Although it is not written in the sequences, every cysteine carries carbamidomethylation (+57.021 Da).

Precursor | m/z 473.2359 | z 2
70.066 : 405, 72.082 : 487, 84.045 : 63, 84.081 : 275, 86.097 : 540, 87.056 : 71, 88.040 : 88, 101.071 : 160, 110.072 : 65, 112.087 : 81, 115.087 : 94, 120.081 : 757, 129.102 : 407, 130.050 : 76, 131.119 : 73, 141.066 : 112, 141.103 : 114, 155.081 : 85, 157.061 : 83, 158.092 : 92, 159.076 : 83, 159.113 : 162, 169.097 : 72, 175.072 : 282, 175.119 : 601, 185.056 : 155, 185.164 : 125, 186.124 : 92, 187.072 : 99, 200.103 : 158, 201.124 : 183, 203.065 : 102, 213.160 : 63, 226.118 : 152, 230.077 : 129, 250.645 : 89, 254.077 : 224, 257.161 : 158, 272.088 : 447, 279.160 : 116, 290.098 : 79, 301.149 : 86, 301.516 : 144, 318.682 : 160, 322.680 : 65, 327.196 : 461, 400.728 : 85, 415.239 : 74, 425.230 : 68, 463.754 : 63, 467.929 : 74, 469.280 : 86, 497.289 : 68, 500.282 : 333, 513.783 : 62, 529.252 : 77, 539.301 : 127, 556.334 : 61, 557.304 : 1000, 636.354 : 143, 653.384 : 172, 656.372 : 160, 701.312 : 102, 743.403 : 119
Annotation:
175.119,y1 +R
500.282,y4 +PVE
250.645,y4²⁺
557.304,y5 +G
656.372,y6 +V
743.403,y7 +S
203.065,b2 +DS
290.098,b3 +S
158.092,y1-NH3
185.056,b2-H2O
272.088,b3-H2O
88.040,a1
175.072,a2
155.081,internal GP
70.066,P immonium
72.082,V immonium
84.045,E-H2O immonium
112.087,R-NH3 immonium
Sequences that fit:
#1 DSSVGPVER	99%
Calculated mass: 944.4563 Da
Mass error: +1.0 ppm
Matched intensity: 41%
Bonds covered: 5 of 8
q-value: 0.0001

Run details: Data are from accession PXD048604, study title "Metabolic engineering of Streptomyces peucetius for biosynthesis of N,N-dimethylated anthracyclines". This one is from Streptomyces peucetius subsp. caesius. Digest: trypsin. The instrument in this experiment was Q Exactive HF; ions were fragmented by HCD.